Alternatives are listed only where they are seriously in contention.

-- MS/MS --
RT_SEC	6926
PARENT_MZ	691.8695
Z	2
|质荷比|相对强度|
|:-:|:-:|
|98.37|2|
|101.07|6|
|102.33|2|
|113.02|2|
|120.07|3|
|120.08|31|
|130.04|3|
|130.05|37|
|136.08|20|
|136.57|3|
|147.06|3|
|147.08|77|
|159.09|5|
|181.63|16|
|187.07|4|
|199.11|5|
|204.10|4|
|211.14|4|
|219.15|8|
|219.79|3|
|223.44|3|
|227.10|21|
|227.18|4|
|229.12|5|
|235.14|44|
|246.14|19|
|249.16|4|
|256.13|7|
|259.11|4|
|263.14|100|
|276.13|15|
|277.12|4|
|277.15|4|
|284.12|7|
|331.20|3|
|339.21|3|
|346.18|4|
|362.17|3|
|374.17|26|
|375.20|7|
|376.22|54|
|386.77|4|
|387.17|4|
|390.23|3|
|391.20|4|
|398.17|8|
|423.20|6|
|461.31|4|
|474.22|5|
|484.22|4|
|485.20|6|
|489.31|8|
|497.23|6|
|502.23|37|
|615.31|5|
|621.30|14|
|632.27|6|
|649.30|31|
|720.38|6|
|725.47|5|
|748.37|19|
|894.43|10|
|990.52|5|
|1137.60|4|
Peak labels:
- immonium Q, 101.07
- immonium F, 120.08
- y1-NH3, 130.05
- immonium Y, 136.08
- y1, 147.08
- internal PE-CO, 199.11
- internal LP, 211.14
- internal PE, 227.10
- internal LL, 227.18
- y2-NH3, 229.12
- a2, 235.14
- y2, 246.14
- internal YL-CO, 249.16
- internal EF-H2O, 259.11
- b2, 263.14
- internal FQ, 276.13
- internal EF, 277.12
- internal YL, 277.15
- internal PEF, 374.17
- y3-H2O, 375.20
- b3, 376.22
- internal FQF, 423.20
- a4, 461.31
- b4, 489.31
- internal PEFQ, 502.23
- internal PEFQF, 649.30
- internal PEFQFV, 748.37
- y7, 894.43
- b8, 990.52
- b9, 1137.60
Possible sequences: {"VYLLPEFQFVQ": "confident, 99%"}
Mods: none; Elemental formula: C69H99N13O17; Calculated mass: 1381.7282 Da; Share of listed intensity explained: 78%; Bonds covered: 6 of 10; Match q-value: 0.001; Neutral mass: 1381.724 Da; Cleavage: one end was not made by the enzyme

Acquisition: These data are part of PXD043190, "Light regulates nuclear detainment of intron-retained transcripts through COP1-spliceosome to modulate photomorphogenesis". The sample was sourced from Arabidopsis thaliana. Sample conditions: genotype: DCS2 overexpression (YFP tag); treatment: immunoprecipitation bait DCS2 (YFP tag). The digestion used trypsin. Spectra were recorded on Orbitrap Fusion using HCD fragmentation.